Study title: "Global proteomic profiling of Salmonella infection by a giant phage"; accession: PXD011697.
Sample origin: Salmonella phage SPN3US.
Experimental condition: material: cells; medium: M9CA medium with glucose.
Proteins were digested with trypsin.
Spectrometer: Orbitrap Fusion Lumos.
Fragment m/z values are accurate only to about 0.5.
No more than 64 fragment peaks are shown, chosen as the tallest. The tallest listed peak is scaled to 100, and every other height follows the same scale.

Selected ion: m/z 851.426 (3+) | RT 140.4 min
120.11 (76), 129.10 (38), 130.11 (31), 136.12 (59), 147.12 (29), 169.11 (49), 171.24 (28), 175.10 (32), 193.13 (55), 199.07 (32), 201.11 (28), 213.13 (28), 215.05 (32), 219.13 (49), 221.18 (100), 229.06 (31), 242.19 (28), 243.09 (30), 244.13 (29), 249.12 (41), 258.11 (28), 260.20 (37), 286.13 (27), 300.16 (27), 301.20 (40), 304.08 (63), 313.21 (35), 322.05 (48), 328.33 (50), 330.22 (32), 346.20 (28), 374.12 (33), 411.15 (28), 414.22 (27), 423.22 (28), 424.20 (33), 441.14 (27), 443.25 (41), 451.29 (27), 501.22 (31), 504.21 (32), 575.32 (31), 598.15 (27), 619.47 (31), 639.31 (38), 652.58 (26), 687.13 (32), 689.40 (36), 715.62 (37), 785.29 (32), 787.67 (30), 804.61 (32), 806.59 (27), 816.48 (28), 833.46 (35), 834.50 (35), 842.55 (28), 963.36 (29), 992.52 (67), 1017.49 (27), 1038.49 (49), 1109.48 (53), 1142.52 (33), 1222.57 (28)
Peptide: none found
Neutral mass: 2551.256 Da